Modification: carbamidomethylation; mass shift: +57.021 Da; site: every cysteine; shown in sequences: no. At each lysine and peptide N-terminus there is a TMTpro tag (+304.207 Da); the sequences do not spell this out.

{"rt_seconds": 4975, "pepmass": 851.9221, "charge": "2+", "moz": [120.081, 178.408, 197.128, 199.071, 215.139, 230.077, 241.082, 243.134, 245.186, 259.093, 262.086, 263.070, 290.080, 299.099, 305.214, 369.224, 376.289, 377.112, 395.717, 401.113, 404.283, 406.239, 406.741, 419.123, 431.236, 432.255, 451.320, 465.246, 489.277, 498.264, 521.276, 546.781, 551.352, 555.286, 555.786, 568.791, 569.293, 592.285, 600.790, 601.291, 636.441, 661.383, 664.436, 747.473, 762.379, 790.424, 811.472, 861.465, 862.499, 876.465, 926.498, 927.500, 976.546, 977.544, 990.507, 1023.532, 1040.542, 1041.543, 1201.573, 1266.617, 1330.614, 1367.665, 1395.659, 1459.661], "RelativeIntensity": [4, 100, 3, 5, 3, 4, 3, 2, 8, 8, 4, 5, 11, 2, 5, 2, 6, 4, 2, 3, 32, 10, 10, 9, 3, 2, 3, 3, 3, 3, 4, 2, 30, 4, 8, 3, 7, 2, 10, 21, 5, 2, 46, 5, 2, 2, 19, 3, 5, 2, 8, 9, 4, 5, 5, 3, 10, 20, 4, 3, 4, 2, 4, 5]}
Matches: {"VFIM[+15.9949]DNCEELI": "almost certain, 99%"}
Monoisotopic mass: 1701.8278 Da
Share of listed intensity explained: 41%
Bonds covered: 7 of 10
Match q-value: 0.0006
Protein: Heat shock protein HSP 90-alpha (HSP90AA1, P07900)
Observed mass: 1701.830 Da
Order taken from the database: C7-E9
Interpreted peaks: Imm-F (120.08), y2 (245.19), cleaved tag (305.21), a1 (376.29), internal-M[+15.9949]DN (377.11), internal-CEE-H2O (401.11), b1 (404.28), internal-CEE (419.12), b2 (551.35), a3 (636.44), b3 (664.44), b4-CH4SO (747.47), b4 (811.47), b5-CH4SO (862.50), b5 (926.50), b5 13C (927.50), b6-CH4SO (976.55), b6-CH4SO 13C (977.54), b6 (1040.54)

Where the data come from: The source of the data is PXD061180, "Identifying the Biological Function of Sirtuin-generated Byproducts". The biological source of the sample is Homo sapiens. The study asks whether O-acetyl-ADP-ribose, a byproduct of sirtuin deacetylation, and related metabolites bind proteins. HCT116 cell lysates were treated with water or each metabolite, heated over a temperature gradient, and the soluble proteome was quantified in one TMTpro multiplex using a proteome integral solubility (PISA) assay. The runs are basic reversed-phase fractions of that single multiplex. Conditions of this sample: strain: HCT116; material: cell lysate; extract: soluble fraction after 48-58 °C heat gradient; multiplexed treatments: water control, O-acetyl-ADP-ribose, ADP-ribose, nicotinamide, NAD, AMP (1 mM each). Protein digestion was performed with trypsin. Spectra were acquired by HCD fragmentation; the instrument was Orbitrap Fusion Lumos.